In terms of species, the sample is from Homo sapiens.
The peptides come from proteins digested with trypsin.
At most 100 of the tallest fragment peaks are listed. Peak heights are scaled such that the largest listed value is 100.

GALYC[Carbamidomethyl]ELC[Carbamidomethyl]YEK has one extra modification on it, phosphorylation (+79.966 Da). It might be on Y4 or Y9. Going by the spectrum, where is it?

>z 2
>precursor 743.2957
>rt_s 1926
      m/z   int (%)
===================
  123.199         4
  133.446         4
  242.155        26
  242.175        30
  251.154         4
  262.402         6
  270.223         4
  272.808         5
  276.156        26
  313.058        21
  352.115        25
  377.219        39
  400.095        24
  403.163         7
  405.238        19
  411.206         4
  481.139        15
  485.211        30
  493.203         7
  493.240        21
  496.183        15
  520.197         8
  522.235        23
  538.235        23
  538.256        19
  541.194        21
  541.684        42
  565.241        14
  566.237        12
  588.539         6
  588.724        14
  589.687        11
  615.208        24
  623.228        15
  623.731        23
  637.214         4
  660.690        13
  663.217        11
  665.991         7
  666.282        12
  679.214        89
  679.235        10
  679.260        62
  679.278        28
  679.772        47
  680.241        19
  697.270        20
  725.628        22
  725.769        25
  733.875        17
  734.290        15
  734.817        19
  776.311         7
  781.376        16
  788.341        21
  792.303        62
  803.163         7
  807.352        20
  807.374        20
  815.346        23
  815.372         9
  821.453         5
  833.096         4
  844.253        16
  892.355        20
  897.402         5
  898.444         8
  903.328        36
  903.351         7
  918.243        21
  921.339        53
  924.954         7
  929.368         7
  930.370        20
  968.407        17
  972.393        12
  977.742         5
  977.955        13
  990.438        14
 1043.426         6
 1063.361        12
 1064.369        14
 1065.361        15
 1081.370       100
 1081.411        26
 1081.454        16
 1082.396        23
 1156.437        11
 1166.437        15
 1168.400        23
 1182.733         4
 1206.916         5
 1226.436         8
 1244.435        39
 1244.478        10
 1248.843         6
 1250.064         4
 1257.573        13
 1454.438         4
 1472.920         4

The site turns out to be Y9: GALYC[Carbamidomethyl]ELC[Carbamidomethyl]Y[Phospho]EK. y4 at 679.214, y5 at 792.303 and y7 at 1081.370 can be explained by Y9 but not by Y4.

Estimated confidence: 0.99
Peak identities:
y2: 276.156
y4: 679.214
y5: 792.303
y6: 921.339
y7: 1081.370
y7^2: 541.194
y8: 1244.435
y9^2: 679.260
b5: 565.241
b7: 807.374
y6-18: 903.328
y7-18: 1063.361
y8-18: 1226.436
prec-18^2: 734.290
internal C[Carbamidomethyl]EL: 403.163
y7-18 13C: 1064.369